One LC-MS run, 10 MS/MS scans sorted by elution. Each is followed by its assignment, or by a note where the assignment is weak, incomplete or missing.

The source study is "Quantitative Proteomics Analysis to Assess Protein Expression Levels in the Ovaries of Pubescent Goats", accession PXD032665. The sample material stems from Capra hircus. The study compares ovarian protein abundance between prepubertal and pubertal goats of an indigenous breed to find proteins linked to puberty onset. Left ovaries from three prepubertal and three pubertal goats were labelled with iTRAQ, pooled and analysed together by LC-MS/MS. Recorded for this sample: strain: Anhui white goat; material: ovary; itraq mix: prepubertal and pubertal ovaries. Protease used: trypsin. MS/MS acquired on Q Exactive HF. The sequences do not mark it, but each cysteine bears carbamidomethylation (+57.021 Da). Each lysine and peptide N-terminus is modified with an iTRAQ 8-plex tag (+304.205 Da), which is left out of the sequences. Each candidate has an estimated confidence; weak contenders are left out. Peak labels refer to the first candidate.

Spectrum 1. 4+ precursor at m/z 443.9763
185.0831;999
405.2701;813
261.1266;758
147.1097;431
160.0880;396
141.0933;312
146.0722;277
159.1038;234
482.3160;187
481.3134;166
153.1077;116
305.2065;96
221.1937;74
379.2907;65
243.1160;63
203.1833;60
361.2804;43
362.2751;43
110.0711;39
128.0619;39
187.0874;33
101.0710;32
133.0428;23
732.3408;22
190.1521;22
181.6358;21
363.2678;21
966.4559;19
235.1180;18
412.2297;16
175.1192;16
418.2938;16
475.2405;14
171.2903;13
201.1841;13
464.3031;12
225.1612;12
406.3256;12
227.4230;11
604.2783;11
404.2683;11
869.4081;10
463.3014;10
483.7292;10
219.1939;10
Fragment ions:
101.0710: imm(Q)
110.0711: imm(H)
133.0428: imm(C(cam))
175.1192: y1
418.2938: b1
475.2405: y3
483.7292: y7++
604.2783: y4
732.3408: y5
869.4081: y6
966.4559: y7
Interpretation: LCTQPHQEHYR
Probability: 90%
Alternatives: -
Mods: only the fixed ones | Matched intensity: 4% | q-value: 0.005 | Protein's organism: Capra hircus

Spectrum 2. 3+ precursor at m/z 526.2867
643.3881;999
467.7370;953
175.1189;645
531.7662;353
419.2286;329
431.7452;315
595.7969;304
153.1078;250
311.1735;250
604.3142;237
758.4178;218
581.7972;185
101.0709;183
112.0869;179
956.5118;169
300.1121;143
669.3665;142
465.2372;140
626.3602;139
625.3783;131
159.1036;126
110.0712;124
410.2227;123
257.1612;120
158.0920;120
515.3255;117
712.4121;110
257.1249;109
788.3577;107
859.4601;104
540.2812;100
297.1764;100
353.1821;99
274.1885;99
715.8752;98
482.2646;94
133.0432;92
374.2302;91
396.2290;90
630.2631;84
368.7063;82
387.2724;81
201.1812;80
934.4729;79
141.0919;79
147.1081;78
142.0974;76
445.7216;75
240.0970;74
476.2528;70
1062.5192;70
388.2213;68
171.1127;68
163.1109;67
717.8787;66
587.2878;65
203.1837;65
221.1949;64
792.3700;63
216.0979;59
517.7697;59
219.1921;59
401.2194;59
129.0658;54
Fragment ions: no assignments
Interpretation: no reliable match

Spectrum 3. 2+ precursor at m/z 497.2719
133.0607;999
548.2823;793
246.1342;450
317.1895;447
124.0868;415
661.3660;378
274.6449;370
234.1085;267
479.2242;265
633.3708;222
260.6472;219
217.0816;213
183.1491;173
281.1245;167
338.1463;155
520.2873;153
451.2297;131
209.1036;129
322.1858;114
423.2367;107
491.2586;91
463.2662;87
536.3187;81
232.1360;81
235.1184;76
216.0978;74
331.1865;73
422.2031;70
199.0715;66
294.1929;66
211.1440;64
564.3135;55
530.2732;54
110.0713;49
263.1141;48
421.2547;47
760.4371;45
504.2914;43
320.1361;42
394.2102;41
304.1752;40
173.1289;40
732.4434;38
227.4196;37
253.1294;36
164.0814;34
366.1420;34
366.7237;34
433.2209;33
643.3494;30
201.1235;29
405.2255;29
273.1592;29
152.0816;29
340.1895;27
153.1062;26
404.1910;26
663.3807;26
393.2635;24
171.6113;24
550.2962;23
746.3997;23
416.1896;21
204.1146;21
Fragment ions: no assignments
Interpretation: none found

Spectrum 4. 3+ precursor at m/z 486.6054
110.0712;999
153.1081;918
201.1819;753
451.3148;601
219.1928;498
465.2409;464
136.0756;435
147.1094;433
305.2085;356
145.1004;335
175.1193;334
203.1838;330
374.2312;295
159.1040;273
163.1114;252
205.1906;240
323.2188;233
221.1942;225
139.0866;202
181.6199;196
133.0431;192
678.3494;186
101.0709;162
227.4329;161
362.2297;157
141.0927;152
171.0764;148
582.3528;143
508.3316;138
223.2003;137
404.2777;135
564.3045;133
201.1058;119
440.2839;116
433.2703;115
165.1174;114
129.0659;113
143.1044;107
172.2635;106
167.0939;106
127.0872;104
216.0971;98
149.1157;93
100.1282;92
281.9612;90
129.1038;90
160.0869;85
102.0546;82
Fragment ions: no assignments
Interpretation: unidentified

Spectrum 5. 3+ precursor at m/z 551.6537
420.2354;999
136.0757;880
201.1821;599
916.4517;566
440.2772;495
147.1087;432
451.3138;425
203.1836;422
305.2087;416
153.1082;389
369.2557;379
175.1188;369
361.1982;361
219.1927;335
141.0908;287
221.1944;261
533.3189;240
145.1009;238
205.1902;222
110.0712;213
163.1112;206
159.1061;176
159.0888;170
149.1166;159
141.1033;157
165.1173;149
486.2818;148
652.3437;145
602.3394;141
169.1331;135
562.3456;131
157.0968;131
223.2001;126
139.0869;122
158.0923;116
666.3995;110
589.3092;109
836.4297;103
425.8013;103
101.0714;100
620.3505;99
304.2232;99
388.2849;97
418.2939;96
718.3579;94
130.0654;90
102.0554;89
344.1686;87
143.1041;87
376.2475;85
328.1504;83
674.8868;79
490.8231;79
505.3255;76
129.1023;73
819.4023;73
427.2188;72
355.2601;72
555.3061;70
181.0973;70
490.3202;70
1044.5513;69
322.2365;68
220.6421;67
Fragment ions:
102.0554: imm(E)
158.0923: y1-NH3
175.1188: y1
344.1686: y2-NH3
361.1982: y2
369.2557: b1++
589.3092: y4
718.3579: y5
819.4023: y6
916.4517: y7
Interpretation: KPTEVEWR
Probability: 95%
Alternatives: -
Mods: only the fixed ones | Matched intensity: 17% | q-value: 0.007 | Protein's organism: Capra hircus

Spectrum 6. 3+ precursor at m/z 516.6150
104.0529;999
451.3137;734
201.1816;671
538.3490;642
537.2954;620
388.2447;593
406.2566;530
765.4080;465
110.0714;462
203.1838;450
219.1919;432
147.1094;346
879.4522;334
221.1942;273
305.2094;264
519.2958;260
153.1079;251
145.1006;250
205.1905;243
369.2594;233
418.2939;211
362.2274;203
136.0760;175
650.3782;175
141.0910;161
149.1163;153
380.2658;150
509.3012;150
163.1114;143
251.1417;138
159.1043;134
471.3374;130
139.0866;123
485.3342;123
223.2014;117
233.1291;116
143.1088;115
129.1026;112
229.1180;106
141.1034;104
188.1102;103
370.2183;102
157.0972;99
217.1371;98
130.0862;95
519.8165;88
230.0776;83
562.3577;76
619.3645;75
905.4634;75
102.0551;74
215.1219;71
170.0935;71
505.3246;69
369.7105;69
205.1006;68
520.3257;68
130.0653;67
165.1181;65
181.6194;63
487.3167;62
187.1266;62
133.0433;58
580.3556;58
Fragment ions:
104.0529: imm(M)
305.2094: tag ion
406.2566: b1
451.3137: y1
509.3012: a2
537.2954: b2
538.3490: y2
650.3782: b3
765.4080: b4
879.4522: b5
Interpretation: TMLDNMSK
Probability: 95%
Alternatives: -
Mods: only the fixed ones | Matched intensity: 36% | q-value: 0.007 | Protein's organism: Capra hircus

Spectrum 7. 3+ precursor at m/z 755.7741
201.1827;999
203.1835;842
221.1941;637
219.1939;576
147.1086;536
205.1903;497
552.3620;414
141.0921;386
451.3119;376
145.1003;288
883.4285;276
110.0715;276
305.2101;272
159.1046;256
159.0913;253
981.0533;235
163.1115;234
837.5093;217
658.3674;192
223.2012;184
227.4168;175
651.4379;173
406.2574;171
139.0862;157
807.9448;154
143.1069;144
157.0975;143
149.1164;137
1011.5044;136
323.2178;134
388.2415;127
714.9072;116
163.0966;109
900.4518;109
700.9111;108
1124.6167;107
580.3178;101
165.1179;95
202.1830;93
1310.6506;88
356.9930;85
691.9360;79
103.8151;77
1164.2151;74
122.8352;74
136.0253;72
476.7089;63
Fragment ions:
159.0913: imm(W)
305.2101: tag ion
406.2574: b1
451.3119: y1
552.3620: y2
580.3178: b3
651.4379: y3
658.3674: b7++
714.9072: b8++
807.9448: b9++
837.5093: y4
883.4285: b6
Interpretation: TSSTSDKLWVTK
Probability: 98%
Alternatives: -
Mods: only the fixed ones | Matched intensity: 25% | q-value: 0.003 | Protein's organism: Capra hircus

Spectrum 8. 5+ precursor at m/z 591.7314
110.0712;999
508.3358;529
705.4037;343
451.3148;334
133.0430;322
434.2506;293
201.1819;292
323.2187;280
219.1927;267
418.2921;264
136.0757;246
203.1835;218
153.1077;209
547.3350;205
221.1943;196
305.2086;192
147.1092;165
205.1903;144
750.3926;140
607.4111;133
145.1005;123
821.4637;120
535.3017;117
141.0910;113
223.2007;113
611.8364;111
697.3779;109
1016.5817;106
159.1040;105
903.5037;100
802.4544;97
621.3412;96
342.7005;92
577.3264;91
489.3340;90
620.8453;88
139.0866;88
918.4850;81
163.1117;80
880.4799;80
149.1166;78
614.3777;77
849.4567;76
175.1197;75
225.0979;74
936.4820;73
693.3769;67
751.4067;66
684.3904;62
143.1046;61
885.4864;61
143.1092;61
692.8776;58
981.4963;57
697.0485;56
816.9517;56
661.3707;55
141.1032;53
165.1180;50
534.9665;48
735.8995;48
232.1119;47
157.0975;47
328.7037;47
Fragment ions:
110.0712: imm(H)
133.0430: imm(C(cam))
305.2086: tag ion
418.2921: b1
451.3148: y1
489.3340: b2
508.3358: y2
577.3264: b8++
607.4111: y3
611.8364: b9-H2O++
620.8453: b9++
621.3412: b9++ M+1
661.3707: b10-H2O++
697.0485: b17+++
697.3779: b17+++ M+1
705.4037: b4
750.3926: y4-NH3
751.4067: y11-NH3++
802.4544: b5
849.4567: y13-NH3++
885.4864: b6-H2O
903.5037: b6
1016.5817: b7
Interpretation: IATDPTIHSVPEGRPVNVCVGK
Probability: 99%
Alternatives: -
Mods: only the fixed ones | Matched intensity: 48% | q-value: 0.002

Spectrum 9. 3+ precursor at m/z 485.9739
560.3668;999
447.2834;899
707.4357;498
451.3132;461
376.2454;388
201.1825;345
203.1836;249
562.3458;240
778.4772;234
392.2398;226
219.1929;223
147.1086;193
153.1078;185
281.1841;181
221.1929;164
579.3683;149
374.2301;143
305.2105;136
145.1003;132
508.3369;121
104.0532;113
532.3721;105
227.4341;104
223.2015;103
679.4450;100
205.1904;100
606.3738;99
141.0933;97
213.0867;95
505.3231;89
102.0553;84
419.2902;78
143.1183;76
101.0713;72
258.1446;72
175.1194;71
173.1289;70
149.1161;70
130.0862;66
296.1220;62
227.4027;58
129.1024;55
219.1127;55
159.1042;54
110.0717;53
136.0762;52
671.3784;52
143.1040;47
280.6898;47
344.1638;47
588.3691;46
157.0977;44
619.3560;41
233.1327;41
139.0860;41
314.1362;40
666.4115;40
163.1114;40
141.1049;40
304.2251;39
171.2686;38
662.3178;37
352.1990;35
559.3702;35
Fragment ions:
101.0713: imm(Q)
219.1127: FA internal
305.2105: tag ion
376.2454: b1
419.2902: a2
447.2834: b2
451.3132: y1
505.3231: y6++
532.3721: a3
560.3668: b3
562.3458: y2-NH3
579.3683: y2
707.4357: b4
778.4772: b5
Interpretation: AALFAVQK
Probability: 98%
Alternatives: -
Mods: only the fixed ones | Matched intensity: 49% | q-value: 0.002

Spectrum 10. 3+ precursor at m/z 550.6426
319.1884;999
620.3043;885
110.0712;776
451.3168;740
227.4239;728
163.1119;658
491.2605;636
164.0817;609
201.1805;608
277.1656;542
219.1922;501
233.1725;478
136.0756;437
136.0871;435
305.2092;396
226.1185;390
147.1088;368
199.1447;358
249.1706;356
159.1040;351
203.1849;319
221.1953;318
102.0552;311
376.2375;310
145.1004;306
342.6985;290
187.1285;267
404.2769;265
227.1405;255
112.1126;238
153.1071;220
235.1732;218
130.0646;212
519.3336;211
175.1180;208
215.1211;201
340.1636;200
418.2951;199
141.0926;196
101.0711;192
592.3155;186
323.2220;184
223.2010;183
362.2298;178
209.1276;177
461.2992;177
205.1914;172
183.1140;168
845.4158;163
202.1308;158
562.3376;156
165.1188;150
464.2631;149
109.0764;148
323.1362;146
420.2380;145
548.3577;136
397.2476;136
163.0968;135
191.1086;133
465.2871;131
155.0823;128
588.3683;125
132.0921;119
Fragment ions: no assignments
Interpretation: no peptide assigned